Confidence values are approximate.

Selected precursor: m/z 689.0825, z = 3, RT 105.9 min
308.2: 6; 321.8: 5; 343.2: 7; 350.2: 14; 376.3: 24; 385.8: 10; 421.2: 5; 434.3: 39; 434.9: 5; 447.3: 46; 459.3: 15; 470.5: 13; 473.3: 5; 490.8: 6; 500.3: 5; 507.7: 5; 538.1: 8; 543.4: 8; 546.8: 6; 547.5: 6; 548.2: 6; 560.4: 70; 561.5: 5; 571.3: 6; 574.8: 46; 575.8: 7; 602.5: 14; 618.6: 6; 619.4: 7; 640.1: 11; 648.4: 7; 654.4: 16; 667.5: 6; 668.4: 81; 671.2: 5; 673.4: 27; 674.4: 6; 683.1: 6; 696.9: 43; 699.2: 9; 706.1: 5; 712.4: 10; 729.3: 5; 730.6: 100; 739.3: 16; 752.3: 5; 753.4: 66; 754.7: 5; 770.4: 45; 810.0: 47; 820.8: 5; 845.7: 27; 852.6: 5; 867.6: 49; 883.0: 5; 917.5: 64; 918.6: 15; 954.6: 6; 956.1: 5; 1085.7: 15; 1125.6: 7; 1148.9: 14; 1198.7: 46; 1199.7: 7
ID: [+229.1629]-AAQAAGAFPAIHGIIAK[+229.1629]
Conf.: 99%
Mods: a TMT 6/10/11-plex tag on the N-terminus and a TMT 6/10/11-plex tag on K17
Calculated mass: 2064.2250 Da
Intensity explained: 82%
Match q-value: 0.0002
Protein: UV-damage endonuclease (PAPYR_2137, A0ABQ8UQX1)
Location: 738-754
Neutral mass: 2064.226 Da
Peak annotations: 350.2 (b6++), 376.3 (y1), 385.8 (b7++), 434.3 (y6++), 447.3 (y2), 459.3 (b8++), 490.8 (y7++), 500.3 (b3), 507.7 (b9++), 560.4 (y3), 561.5 (y3 isotope), 571.3 (b4), 574.8 (y9++), 648.4 (y10++), 668.4 (b12++), 673.4 (y4), 674.4 (y4 isotope), 696.9 (b13++), 699.2 (b6), 712.4 (y12++ or y5-H2O), 730.6 (y5), 752.3 (b7-H2O), 753.4 (b14++), 770.4 (b7), 810.0 (b15++), 845.7 (b16++), 867.6 (y6), 883.0 (y16++), 917.5 (b8), 918.6 (b8 isotope), 1085.7 (b10), 1148.9 (y9), 1198.7 (b11), 1199.7 (b11 isotope)

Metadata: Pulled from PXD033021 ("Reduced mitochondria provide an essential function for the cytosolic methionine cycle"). Sample origin: Paratrimastix pyriformis. Recorded for this sample: material: cells; tmt channels: differential centrifugation subcellular fractions (LOPIT). enzyme=trypsin. Acquisition details: instrument Orbitrap Fusion, fragmentation CID. Fragment masses are of low resolution, good to about 0.5 m/z.